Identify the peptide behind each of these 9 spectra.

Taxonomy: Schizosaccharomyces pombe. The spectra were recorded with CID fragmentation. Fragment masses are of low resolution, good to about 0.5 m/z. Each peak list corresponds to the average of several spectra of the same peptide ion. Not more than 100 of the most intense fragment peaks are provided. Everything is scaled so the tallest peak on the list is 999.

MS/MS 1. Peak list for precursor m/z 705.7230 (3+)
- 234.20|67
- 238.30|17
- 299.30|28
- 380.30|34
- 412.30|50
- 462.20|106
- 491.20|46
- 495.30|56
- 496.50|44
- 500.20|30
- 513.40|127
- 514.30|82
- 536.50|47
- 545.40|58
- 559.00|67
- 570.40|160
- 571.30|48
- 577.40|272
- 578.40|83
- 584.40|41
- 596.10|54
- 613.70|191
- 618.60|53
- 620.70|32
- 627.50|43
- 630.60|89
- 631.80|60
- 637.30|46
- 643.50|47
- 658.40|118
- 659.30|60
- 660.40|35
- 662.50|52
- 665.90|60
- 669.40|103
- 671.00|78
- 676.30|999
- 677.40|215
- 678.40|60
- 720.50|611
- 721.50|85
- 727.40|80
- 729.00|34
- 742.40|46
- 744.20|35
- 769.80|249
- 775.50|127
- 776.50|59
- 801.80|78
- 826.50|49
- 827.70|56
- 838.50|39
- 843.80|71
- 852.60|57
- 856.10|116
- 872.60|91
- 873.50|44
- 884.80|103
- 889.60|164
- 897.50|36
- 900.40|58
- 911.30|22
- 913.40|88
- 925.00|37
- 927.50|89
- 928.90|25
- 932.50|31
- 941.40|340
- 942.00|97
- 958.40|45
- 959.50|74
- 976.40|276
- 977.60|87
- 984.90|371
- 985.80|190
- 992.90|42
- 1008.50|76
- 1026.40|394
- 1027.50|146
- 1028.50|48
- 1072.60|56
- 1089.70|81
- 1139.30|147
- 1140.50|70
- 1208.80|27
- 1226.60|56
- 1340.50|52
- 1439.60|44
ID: LGQLTTIEGILSNVVDDLSK
Certainty: firm, 99%
Peak identities:
234.20	y2+
299.30	b3+
412.30	b4+
462.20	y4+
495.30	b5-H2O+
513.40	b5+
545.40	y10++
570.40	b11++
577.40	y5+
578.40	y5+ isotope
613.70	b12++
630.60	y12++
658.40	y6-H2O+
671.00	b13++
676.30	y6+
677.40	y6+ isotope
720.50	b14++
727.40	b7+
769.80	b15++
775.50	y7+
776.50	y7+ isotope
801.80	y15++
838.50	b8-H2O+
852.60	y16++
884.80	b17++
889.60	y8+
913.40	b9+
941.40	b18++
958.40	y9-H2O+
976.40	y9+
977.60	y9+ isotope
984.90	b19++
1008.50	b10-H2O+
1026.40	b10+
1027.50	b10+ isotope
1089.70	y10+
1226.60	b12+

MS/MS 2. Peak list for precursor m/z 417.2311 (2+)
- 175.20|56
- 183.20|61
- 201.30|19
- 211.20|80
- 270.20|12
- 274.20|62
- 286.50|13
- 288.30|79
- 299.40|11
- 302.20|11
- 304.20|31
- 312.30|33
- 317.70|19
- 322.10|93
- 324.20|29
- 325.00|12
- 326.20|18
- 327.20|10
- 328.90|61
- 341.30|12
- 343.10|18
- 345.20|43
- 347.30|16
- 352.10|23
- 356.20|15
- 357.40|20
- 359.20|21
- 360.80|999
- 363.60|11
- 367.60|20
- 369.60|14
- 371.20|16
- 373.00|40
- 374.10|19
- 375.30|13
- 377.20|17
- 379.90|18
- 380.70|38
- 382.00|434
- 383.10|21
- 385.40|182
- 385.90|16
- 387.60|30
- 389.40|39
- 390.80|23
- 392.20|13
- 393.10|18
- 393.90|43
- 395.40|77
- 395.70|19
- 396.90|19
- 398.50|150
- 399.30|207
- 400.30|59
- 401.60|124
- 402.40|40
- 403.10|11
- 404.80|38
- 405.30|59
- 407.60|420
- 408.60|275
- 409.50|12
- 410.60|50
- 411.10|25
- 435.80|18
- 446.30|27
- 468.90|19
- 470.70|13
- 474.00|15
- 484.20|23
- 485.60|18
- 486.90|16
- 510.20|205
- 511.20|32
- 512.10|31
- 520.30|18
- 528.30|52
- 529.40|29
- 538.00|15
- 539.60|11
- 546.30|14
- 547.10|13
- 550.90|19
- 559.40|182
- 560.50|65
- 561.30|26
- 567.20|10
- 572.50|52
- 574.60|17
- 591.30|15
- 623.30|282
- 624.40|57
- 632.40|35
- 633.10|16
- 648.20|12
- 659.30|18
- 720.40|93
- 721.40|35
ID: IPISTM[Oxidation]R
Certainty: firm, 98%
Peak identities:
175.20	y1+
183.20	a2+
211.20	b2+
322.10	y2+
324.20	b3+
360.80	y6++
510.20	y4+
511.20	y4+ isotope
623.30	y5+
624.40	y5+ isotope
720.40	y6+
721.40	y6+ isotope

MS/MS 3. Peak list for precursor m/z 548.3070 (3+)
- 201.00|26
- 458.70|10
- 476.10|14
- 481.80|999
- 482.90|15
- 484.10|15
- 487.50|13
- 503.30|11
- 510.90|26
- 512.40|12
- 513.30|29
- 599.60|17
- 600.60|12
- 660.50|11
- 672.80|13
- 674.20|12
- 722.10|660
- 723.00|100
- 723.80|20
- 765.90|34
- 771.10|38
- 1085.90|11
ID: ISPFIGIFINTHQR
Certainty: good, 90%
Peak identities:
201.00	b2+
481.80	y12+++
510.90	y13+++
722.10	y12++
765.90	y13++

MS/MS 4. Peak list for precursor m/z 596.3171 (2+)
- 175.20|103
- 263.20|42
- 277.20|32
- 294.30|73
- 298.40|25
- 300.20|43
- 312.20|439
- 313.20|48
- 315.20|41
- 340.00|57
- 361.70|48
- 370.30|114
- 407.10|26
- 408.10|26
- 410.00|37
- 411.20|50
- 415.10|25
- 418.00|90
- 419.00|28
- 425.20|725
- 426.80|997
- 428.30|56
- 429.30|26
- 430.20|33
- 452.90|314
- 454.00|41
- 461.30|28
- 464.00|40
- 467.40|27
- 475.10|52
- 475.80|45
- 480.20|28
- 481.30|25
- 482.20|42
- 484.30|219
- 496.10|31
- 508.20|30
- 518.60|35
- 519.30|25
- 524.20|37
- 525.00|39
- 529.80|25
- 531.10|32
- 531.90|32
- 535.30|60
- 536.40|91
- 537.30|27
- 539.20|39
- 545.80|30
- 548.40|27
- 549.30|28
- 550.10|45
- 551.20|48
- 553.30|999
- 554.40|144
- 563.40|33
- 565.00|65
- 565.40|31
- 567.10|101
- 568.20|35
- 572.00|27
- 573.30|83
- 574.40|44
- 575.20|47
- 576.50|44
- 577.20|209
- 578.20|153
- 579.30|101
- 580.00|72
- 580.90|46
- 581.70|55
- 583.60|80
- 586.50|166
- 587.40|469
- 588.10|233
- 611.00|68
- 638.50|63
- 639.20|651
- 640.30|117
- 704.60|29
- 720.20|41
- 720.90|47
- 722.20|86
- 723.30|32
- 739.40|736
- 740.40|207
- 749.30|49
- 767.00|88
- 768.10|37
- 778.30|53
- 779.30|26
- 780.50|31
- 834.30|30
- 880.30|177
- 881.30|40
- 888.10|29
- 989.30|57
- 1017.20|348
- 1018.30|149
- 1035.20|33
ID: Q[Gln->pyro-Glu]IDLWQLHR
Certainty: firm, 99%
Peak identities:
175.20	y1+
312.20	y2+
340.00	b3+
370.30	y5++
425.20	y3+
426.80	y6++
484.30	y7++
553.30	y4+
554.40	y4+ isotope
587.40	p-H2O++
588.10	p-NH3++
639.20	b5+
640.30	b5+ isotope
722.20	y5-NH3+
723.30	y5-NH3+ isotope
739.40	y5+
740.40	y5+ isotope
749.30	b6-H2O+
880.30	b7+
881.30	b7+ isotope

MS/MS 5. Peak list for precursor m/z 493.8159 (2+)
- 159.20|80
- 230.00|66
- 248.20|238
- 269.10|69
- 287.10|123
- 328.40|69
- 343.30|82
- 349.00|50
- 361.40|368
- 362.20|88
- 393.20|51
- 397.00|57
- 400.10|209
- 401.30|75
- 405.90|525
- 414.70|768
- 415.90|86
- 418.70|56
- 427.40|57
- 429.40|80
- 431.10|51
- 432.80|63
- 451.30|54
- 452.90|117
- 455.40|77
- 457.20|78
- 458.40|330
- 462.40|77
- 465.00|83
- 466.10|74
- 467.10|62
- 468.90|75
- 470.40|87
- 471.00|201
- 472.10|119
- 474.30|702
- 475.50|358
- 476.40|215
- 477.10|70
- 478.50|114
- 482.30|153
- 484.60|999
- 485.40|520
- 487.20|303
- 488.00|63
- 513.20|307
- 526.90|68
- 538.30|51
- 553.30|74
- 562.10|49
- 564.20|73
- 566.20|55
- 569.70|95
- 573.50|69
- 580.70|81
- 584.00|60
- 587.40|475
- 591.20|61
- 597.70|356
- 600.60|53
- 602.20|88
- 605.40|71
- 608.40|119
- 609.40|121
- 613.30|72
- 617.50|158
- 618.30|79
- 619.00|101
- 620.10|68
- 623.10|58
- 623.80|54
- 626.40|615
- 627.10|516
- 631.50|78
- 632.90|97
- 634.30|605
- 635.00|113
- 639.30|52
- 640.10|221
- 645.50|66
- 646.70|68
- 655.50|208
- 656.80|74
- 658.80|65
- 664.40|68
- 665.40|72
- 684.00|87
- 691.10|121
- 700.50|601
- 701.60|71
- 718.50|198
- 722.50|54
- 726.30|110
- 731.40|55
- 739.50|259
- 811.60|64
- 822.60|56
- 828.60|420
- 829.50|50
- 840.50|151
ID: SAQLLLLTK
Certainty: firm, 99%
Peak identities:
159.20	b2+
248.20	y2+
269.10	b3-H2O+
287.10	b3+
361.40	y3+
362.20	y3+ isotope
400.10	b4+
401.30	b4+ isotope
414.70	y7++
474.30	y4+
484.60	p-H2O++
513.20	b5+
587.40	y5+
608.40	b6-H2O+
609.40	b6-NH3+
626.40	b6+
700.50	y6+
701.60	y6+ isotope
722.50	b7-NH3+
739.50	b7+
822.60	b8-H2O+
828.60	y7+
829.50	y7+ isotope
840.50	b8+

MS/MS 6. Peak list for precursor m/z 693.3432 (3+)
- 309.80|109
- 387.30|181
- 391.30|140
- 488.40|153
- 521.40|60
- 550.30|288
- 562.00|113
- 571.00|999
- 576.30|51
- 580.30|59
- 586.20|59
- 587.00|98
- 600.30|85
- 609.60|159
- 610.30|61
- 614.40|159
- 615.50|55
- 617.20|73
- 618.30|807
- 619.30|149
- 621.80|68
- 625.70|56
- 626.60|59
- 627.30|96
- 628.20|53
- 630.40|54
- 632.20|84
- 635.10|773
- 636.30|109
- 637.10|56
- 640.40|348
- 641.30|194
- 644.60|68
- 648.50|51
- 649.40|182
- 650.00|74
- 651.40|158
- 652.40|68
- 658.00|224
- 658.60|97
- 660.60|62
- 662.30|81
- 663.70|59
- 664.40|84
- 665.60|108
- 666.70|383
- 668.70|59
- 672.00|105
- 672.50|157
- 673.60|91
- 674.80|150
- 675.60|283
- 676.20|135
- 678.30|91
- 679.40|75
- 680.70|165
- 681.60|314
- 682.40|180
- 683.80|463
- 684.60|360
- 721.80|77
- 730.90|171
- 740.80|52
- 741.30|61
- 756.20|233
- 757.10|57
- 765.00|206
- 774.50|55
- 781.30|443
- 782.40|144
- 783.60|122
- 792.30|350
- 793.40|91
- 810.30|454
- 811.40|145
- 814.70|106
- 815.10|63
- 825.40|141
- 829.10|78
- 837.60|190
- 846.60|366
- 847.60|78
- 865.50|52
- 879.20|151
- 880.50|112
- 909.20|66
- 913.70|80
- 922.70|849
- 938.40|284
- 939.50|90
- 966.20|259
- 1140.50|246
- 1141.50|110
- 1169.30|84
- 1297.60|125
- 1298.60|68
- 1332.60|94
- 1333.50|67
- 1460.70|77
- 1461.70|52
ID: SFSEM[Oxidation]LVKPYVYPTSGKE
Certainty: firm, 99%
Peak identities:
309.80	y6++
391.30	y7++
571.00	y10++
618.30	y6+
619.30	y6+ isotope
635.10	y11++
640.40	b11-H2O++
649.40	b11++
664.40	y17+++
721.80	b12-H2O++
730.90	b12++
740.80	y13++
781.30	y7+
782.40	y7+ isotope
792.30	b7-H2O+
793.40	b7-H2O+ isotope
810.30	b7+
811.40	b7+ isotope
814.70	y14++
879.20	y15++
880.50	y8+
922.70	y16++
938.40	b8+
939.50	b8+ isotope
966.20	b17++
1140.50	y10+
1141.50	y10+ isotope
1297.60	b11+
1298.60	b11+ isotope
1460.70	b12+
1461.70	b12+ isotope

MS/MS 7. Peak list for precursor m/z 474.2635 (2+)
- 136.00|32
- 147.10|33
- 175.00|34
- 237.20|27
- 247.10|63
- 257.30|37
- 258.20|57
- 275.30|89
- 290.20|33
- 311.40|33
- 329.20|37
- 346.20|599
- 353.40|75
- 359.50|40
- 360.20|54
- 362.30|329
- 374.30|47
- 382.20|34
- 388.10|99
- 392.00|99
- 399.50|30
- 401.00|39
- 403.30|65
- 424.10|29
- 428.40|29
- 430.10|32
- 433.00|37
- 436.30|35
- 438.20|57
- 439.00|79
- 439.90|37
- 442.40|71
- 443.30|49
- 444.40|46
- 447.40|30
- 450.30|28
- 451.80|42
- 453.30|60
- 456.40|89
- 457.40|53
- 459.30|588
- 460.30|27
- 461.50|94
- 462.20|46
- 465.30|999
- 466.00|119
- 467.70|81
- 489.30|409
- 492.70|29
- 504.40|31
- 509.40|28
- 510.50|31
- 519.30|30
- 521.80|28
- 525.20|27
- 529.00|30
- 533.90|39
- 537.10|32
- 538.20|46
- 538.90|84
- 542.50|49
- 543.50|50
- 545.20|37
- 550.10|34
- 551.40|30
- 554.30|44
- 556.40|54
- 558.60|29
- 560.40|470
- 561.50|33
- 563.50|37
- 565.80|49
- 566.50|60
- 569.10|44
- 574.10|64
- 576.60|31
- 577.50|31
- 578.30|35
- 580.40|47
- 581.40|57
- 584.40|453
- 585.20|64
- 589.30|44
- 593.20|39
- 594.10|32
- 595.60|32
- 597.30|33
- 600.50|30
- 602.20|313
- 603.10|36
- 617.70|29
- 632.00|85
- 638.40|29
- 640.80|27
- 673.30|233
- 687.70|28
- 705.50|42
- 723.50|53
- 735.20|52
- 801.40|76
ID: Q[Gln->pyro-Glu]IYTLAQK
Certainty: firm, 99%
Peak identities:
136.00	imm. Y
147.10	y1+
275.30	y2+
346.20	y3+
360.20	a3+
362.30	y6++
388.10	b3+
459.30	y4+
460.30	y4+ isotope
465.30	p-H2O++
489.30	b4+
560.40	y5+
561.50	y5+ isotope
584.40	b5-H2O+
602.20	b5+
603.10	b5+ isotope
673.30	b6+
801.40	b7+

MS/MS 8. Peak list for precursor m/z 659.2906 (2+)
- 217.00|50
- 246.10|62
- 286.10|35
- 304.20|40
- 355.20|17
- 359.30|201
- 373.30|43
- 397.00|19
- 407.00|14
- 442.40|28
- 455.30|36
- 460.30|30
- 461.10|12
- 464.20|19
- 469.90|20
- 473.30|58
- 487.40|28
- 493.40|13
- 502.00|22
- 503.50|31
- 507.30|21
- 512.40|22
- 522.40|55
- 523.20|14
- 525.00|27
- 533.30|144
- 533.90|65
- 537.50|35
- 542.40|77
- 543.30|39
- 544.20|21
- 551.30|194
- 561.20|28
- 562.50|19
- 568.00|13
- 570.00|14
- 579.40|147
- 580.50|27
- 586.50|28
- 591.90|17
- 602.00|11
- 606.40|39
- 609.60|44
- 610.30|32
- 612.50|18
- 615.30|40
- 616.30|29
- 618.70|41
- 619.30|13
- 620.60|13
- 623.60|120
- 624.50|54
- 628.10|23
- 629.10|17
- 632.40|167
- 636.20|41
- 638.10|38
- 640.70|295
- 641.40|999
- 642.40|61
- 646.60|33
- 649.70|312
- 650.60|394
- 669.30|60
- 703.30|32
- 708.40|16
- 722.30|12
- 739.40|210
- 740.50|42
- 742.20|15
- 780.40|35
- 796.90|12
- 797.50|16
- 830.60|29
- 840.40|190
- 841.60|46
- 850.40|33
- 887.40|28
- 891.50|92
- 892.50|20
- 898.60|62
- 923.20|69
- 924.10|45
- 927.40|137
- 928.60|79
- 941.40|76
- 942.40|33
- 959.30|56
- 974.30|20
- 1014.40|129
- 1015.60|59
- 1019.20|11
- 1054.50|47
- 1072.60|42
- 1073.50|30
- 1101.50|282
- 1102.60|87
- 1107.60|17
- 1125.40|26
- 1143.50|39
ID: SESSSTC[Carbamidomethyl]GYLAR
Certainty: firm, 99%
Peak identities:
217.00	b2+
246.10	y2+
286.10	b3-H2O+
304.20	b3+
359.30	y3+
373.30	b4-H2O+
460.30	b5-H2O+
461.10	b5-H2O+ isotope
522.40	y4+
551.30	y10++ or a6+
579.40	y5+
580.50	y5+ isotope
650.60	p-H2O++
739.40	y6+
740.50	y6+ isotope
840.40	y7+
841.60	y7+ isotope
927.40	y8+
928.60	y8+ isotope
941.40	b9-H2O+
942.40	b9-H2O+ isotope
959.30	b9+
1014.40	y9+
1015.60	y9+ isotope
1054.50	b10-H2O+
1072.60	b10+
1073.50	b10+ isotope
1101.50	y10+
1102.60	y10+ isotope
1125.40	b11-H2O+
1143.50	b11+

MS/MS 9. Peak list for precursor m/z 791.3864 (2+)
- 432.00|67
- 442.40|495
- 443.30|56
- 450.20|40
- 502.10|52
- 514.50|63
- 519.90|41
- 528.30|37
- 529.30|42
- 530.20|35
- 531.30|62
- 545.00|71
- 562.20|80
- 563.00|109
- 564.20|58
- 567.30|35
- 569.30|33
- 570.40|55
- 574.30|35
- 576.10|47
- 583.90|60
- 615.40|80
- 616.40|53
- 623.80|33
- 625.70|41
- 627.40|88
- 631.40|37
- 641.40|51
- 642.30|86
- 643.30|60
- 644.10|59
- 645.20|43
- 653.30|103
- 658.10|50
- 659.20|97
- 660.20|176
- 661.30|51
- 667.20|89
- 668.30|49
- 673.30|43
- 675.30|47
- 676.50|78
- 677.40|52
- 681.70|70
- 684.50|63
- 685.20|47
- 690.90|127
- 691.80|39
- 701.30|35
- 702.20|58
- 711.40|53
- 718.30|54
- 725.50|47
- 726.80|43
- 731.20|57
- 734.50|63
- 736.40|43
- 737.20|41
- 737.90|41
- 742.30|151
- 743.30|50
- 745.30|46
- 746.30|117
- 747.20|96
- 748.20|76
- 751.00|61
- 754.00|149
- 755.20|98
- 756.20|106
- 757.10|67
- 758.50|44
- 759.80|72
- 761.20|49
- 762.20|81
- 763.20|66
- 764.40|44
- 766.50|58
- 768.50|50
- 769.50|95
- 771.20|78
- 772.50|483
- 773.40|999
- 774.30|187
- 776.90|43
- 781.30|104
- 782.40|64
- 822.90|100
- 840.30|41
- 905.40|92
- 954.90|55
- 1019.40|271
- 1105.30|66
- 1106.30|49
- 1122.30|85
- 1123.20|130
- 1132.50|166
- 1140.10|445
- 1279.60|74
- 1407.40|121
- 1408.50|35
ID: NSTFINYDGQPAVR
Certainty: firm, 99%
Peak identities:
442.40	y4+
443.30	y4+ isotope
450.20	b4+
563.00	b5+
570.40	y5+
627.40	y6+
659.20	b6-H2O+
660.20	b6-NH3+
661.30	b6-NH3+ isotope
690.90	y12++
742.30	y7+
743.30	y7+ isotope
840.30	b7+
905.40	y8+
1019.40	y9+
1122.30	b10-H2O+
1132.50	y10+
1140.10	b10+
1279.60	y11+
1407.40	b13+
1408.50	b13+ isotope